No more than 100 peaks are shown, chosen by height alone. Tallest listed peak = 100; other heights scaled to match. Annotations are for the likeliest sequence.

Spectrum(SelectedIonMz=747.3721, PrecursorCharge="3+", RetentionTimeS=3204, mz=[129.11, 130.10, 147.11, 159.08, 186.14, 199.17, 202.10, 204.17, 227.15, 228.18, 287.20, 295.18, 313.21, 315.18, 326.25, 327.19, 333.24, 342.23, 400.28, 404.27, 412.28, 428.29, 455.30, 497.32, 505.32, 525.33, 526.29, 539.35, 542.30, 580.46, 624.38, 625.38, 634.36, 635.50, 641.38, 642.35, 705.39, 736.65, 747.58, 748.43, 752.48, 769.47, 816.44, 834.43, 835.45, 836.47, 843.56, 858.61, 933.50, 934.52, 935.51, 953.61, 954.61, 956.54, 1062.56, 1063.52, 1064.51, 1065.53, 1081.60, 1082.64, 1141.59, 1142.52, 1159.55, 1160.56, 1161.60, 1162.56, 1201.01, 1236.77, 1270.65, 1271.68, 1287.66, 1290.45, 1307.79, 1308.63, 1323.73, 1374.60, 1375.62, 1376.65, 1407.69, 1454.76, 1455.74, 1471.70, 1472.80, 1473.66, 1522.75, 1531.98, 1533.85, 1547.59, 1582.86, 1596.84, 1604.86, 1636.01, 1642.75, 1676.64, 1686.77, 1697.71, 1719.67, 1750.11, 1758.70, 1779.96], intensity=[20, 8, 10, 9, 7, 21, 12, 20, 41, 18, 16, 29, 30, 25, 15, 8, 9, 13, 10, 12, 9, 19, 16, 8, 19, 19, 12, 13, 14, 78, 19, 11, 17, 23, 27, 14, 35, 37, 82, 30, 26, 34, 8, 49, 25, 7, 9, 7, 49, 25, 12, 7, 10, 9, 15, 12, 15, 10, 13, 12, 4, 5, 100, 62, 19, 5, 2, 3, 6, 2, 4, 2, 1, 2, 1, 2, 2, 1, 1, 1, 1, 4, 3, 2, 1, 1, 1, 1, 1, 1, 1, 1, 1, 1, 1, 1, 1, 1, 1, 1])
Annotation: 147.11 [y1+ +K]; 204.17 [y2+ +G]; 333.24 [y3+ +E]; 404.27 [y4+ +A]; 505.32 [y5+ +T]; 634.36 [y6+ +E]; 705.39 [y7+ +A]; 834.43 [y8+ +E]; 933.50 [y9+ +V]; 1062.56 [y10+ +E]; 1159.55 [y11+ +P]; 580.46 [y11++]; 1287.66 [y12+ +Q]; 1471.70 [y14+ +PS]; 736.65 [y14++]; 202.10 [b3+ +SGG]; 315.18 [b4+ +L]; 428.29 [b5+ +L]; 542.30 [b6+ +N]; 641.38 [b7+ +V]; 769.47 [b8+ +Q]; 953.61 [b10+ +PS]; 1081.60 [b11+ +Q]; 1307.79 [b13+ +PE]; 129.11 [y1-H2O+]; 186.14 [y2-H2O+]; 816.44 [y8-H2O+]; 1141.59 [y11-H2O+]; 1142.52 [y11-NH3+]; 1270.65 [y12-NH3+]; 635.50 [y12-H2O++]; 525.33 [b6-NH3+]; 624.38 [b7-NH3+]; 752.48 [b8-NH3+]; 287.20 [a4+]; 400.28 [a5+]; 954.61 [b19++ or y18-H2O++]; 642.35 [b7+ isotope]; 835.45 [y8+ isotope]; 934.52 [y9+ isotope]; 1063.52 [y10+ isotope]; 1160.56 [y11+ isotope]; 1271.68 [y12-NH3+ isotope]; 1472.80 [y14+ isotope]
Best match: SGGLLNVQPSQPEVEAETAEGK
Match confidence: almost certain
Other candidates: none in contention
Chemical formula: C94H154N26O37 | Calculated monoisotopic mass: 2239.0968 Da | Mass error: -1.0 ppm | Intensity explained: 65% | Backbone bonds with an ion: 18 of 21 | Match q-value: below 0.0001 | Observed mass: 2239.094 Da | Residues whose order the peaks leave open: S1-G3, P9-S10

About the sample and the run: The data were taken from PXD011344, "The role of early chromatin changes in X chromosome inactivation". Biological source: Mus musculus. Sample details: strain: TX1072 female embryonic stem cell line or derived clone; material: embryonic stem cell nuclear extract; extract: anti-FLAG immunoprecipitation, on-bead digest. The enzyme used for digestion was trypsin. For these measurements the instrument was Orbitrap Fusion and fragmentation was done by HCD. Fragments were measured at unit resolution, so match them within 0.5 m/z.